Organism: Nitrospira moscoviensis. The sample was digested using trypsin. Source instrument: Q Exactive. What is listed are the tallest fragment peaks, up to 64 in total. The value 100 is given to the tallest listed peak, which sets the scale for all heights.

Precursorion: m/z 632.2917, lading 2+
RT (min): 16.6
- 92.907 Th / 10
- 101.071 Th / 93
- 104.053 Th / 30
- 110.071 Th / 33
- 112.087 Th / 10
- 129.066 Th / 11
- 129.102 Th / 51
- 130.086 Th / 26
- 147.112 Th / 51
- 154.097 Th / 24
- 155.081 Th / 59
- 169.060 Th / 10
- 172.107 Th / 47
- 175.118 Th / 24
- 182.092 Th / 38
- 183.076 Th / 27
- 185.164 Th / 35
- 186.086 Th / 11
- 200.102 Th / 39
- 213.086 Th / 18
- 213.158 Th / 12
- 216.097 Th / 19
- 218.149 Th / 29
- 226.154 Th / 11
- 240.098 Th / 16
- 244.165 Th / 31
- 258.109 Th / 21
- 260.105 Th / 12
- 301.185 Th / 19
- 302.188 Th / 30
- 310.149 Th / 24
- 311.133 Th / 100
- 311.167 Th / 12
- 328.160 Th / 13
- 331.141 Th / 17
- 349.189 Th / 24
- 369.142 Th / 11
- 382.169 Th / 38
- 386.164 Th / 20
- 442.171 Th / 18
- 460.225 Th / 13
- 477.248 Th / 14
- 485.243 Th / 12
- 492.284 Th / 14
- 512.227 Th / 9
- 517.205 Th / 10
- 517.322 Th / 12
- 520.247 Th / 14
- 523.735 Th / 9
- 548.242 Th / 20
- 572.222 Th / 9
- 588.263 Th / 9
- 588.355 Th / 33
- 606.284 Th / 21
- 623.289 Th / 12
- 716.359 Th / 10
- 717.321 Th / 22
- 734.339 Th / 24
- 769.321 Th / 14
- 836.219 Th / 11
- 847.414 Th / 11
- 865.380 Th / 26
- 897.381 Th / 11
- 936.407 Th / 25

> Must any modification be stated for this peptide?
No.

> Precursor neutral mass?
From (m/z − 1.00728) × 2 we get 1262.569 Da.

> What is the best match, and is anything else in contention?
QAQAMQEQMAK - confident, 99%

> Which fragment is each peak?
147.112 y1 +K
218.149 y2 +A
349.189 y3 +M
477.248 y4 +Q
606.284 y5 +E
734.339 y6 +Q
865.380 y7 +M
936.407 y8 +A
200.102 b2 +QA
328.160 b3 +Q
129.102 y1-H2O
130.086 y1-NH3
460.225 y4-NH3
717.321 y6-NH3
523.735 y9-H2O^2
182.092 b2-H2O
183.076 b2-NH3
310.149 b3-H2O
311.133 b3-NH3
382.169 b4-NH3
512.227 b5-H2O
769.321 b7-H2O
897.381 b8-H2O
101.071 a1
172.107 a2
623.289 precursor-H2O^2
240.098 internal QE-H2O
258.109 internal QE
260.105 internal MQ
331.141 internal QAM
386.164 internal QEQ
517.205 internal MQEQ
104.053 imm(M)

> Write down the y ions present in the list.
y1, y2, y3, y4, y5, y6, y7 and y8.

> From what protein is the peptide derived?
Nucleoid-associated protein NITMOv2_0205 (ybaB, A0A0K2G6T8), residues 14 to 24.

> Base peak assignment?
What appears at m/z 311.133 is b3-NH3, namely the first 3 residues (QAQ), charge 1+ after loss of ammonia.